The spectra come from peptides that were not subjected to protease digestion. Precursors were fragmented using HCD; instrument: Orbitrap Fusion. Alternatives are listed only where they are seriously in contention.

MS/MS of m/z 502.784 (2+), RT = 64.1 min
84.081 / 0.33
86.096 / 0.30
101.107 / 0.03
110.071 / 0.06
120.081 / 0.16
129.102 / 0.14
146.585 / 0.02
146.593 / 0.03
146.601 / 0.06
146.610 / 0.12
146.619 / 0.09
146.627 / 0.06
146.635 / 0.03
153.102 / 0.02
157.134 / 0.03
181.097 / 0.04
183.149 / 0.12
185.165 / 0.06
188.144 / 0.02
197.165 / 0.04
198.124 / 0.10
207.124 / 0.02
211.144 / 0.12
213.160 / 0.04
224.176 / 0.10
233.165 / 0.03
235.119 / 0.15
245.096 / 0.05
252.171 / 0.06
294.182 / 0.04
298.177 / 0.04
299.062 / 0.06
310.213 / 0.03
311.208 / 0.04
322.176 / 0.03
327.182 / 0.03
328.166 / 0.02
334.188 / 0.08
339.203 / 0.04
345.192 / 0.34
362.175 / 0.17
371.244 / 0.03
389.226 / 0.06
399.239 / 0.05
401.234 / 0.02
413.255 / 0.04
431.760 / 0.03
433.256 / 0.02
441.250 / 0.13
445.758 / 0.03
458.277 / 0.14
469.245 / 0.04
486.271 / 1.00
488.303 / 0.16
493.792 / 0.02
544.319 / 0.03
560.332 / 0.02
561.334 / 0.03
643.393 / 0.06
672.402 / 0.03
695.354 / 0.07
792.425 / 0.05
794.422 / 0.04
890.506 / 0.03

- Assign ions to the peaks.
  [(362.175, "y3 +PM(+15.99)V"), (695.354, "y6 +PHV"), (794.422, "y7 +V"), (211.144, "b2 +PL"), (310.213, "b3 +V"), (643.393, "b6 +PHV"), (298.177, "y3-CH4SO"), (183.149, "a2"), (86.096, "imm L/I"), (110.071, "imm H")]

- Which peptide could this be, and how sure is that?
  PLVPHVPM(+15.99)V
Confidence: 0.99

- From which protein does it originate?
  Eukaryotic translation initiation factor 4E transporter (EIF4ENIF1, Q9NRA8), residues 812 to 820.